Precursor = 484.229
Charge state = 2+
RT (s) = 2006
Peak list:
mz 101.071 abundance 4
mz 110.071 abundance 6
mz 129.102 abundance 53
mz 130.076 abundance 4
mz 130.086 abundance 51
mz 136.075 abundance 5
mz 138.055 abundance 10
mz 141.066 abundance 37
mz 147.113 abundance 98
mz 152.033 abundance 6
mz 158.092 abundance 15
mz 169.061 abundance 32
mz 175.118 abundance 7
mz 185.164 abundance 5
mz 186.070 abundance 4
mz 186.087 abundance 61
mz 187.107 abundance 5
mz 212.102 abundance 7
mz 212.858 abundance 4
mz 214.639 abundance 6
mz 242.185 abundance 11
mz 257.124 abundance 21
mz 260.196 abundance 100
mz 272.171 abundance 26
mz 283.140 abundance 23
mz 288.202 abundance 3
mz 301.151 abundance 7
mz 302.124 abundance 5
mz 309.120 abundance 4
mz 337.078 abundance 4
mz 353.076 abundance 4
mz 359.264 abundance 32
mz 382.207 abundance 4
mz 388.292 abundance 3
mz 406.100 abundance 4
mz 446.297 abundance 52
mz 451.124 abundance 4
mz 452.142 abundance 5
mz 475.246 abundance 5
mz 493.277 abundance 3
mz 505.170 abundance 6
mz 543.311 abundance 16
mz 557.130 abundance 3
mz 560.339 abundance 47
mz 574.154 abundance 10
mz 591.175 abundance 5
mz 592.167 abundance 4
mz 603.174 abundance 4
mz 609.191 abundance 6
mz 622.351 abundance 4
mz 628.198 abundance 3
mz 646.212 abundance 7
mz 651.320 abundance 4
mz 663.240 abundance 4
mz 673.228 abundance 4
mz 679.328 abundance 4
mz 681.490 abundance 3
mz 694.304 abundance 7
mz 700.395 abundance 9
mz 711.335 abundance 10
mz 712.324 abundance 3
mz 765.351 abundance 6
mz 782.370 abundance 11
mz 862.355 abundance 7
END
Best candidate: ANAC[Trioxidation]NSVIK (confidence 0.90)
Mods: trioxidation on C4; Elemental formula: C37H66N12O16S; Theoretical neutral mass: 966.4440 Da; Share of listed intensity explained: 74%; Backbone bonds with an ion: 7 of 8; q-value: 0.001; Observed mass: 966.443 Da; Residues whose order the peaks leave open: A1-N2
Peak annotations:
y1-18	129.10
y1-17	130.09
y1	147.11
a2	158.09
b2-17	169.06
b2	186.09
internal-SV	187.11
y2-18	242.19
b3	257.12
y2	260.20
internal-NSV-18	283.14
internal-NSV	301.15
internal-NAC[Trioxidation]	337.08
internal-C[Trioxidation]NS	353.08
y3	359.26
y4	446.30
internal-NAC[Trioxidation]N	451.12
internal-C[Trioxidation]NSV	452.14
y5-17	543.31
y5	560.34
b6-17	592.17
b6	609.19
y6-17	694.30
y6	711.34
y7-17	765.35
y7	782.37

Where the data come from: Sampled organism(s): Mus musculus. Conditions of this sample: genotype: wild type; material: heart; extract: integral membrane fraction (carbonate-extracted); time: adult. Protease used: trypsin.